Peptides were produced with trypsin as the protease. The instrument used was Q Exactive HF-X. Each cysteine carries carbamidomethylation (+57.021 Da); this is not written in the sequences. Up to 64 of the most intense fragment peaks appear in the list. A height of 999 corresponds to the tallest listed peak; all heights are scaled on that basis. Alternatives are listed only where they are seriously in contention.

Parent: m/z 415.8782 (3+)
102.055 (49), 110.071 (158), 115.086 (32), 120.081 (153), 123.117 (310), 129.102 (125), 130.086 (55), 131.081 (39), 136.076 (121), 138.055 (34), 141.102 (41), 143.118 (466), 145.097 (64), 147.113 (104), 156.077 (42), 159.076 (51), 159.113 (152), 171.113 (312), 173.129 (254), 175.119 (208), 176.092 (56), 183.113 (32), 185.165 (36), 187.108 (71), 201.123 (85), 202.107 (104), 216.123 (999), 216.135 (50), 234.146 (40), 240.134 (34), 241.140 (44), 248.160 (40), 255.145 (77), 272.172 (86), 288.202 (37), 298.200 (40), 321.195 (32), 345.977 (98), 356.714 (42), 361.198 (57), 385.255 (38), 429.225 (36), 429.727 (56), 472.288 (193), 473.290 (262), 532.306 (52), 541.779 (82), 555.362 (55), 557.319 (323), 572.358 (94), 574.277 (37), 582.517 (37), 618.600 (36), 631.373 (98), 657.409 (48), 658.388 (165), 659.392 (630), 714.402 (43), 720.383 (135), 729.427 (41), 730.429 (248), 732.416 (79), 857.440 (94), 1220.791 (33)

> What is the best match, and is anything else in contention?
VAAM(+15.99)HYPVWR (confidence 0.99)

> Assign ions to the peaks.
143.118 is a2; 557.319 is y4; 171.113 is b2; 175.119 is y1; 110.071 is imm. H; 720.383 is y5; 136.076 is imm. Y; 857.440 is y6; 361.198 is y2; 429.225 is y6++

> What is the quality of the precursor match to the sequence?
Calculation gives m/z 415.8781, hence an error of +0.3 ppm.

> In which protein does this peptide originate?
Probable N-acetyltransferase Rv2775 (Rv2775, O33317, Mycobacterium tuberculosis), residues 19 to 28.

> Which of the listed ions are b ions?
b2.

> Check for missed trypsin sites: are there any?
Zero missed sites.